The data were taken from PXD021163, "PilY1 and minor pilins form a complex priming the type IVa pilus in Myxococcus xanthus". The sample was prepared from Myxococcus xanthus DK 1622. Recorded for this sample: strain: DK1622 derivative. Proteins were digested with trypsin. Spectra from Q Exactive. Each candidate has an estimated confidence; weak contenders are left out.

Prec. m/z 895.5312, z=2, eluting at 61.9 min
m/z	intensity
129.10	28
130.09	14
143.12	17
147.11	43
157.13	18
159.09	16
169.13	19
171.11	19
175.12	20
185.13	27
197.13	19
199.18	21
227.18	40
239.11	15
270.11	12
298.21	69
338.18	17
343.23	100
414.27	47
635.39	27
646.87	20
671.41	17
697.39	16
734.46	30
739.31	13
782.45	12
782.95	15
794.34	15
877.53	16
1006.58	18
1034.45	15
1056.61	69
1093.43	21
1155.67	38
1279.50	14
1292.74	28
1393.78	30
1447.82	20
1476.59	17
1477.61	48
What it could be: {"ILAVTHVSNALGTVAPVK": "99%"}
Modifications: none | Calculated monoisotopic mass: 1789.0462 Da | Bond coverage: 11 of 17 | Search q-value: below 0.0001 | Protein match: Cysteine desulfurase (sufS, Q1DD57) | Protein's organism: Myxococcus xanthus
Annotated peaks:
129.10	28	y1-H2O
130.09	14	y1-NH3
143.12	17	internal-AV-CO
147.11	43	y1
157.13	18	internal-LA-CO
159.09	16	unassigned
169.13	19	internal-PV-CO
171.11	19	internal-AV
175.12	20	unassigned
185.13	27	internal-LA
197.13	19	internal-PV
199.18	21	a2
227.18	40	b2
239.11	15	internal-TH
270.11	12	unassigned
298.21	69	b3
338.18	17	internal-VTH
343.23	100	y3
414.27	47	y4
635.39	27	b6
646.87	20	y13 2+
671.41	17	y7
697.39	16	y14 2+
734.46	30	b7
739.31	13	unassigned
782.45	12	y16 2+
782.95	15	y16 2+ isotope
794.34	15	unassigned
877.53	16	unassigned
1006.58	18	b10
1034.45	15	unassigned
1056.61	69	y11
1093.43	21	unassigned
1155.67	38	y12
1279.50	14	unassigned
1292.74	28	y13
1393.78	30	y14
1447.82	20	b15
1476.59	17	unassigned
1477.61	48	unassigned